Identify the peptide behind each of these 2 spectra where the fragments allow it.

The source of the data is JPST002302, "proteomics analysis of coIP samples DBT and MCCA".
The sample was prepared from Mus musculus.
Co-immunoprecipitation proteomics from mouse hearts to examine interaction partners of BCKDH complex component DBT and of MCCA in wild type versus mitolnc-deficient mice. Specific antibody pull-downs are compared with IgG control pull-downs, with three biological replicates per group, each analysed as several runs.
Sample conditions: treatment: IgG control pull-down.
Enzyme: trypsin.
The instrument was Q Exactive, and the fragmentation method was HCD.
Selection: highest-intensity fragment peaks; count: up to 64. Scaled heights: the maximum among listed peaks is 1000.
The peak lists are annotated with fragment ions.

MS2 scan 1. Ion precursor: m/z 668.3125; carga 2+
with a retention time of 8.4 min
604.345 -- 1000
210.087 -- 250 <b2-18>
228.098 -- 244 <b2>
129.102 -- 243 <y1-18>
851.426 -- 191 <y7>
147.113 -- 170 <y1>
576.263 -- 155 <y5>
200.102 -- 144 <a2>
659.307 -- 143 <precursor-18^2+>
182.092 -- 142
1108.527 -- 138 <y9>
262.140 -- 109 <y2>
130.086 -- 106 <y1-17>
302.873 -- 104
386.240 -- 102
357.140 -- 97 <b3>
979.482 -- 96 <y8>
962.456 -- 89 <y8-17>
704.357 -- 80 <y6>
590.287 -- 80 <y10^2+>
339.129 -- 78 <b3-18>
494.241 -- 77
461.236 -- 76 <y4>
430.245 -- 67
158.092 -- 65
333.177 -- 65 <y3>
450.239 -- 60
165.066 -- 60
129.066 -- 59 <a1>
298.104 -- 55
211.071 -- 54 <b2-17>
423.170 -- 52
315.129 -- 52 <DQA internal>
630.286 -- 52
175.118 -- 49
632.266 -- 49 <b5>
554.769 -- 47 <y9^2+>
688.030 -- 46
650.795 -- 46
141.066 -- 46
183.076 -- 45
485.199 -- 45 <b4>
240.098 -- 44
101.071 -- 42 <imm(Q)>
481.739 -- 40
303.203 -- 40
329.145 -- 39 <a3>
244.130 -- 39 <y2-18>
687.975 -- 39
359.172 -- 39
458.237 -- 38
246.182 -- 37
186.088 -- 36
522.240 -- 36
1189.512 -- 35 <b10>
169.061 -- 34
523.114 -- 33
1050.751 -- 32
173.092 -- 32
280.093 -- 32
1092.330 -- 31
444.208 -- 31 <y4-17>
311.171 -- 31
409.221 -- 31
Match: (ac)-NAEQFKDQADK (moderate)

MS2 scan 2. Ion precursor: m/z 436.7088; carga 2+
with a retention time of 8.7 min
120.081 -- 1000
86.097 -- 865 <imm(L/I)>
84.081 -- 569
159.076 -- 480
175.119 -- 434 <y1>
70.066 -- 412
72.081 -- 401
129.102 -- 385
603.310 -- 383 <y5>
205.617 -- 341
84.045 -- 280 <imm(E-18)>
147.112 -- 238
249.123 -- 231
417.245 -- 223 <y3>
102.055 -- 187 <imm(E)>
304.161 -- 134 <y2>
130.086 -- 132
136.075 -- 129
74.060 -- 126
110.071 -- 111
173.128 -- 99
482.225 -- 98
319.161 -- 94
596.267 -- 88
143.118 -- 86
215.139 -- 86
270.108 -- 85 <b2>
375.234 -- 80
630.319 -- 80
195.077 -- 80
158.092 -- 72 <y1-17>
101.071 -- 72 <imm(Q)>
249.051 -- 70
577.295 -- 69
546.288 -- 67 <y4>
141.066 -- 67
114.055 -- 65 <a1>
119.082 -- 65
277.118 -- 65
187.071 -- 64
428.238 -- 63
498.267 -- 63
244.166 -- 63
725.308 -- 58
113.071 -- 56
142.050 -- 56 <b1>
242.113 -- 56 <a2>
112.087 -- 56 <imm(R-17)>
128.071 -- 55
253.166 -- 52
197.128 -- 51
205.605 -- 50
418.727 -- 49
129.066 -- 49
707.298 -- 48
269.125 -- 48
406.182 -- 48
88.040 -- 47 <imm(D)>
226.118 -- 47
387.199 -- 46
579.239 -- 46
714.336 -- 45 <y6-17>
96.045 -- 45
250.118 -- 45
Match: (+26)-DQGELER (high)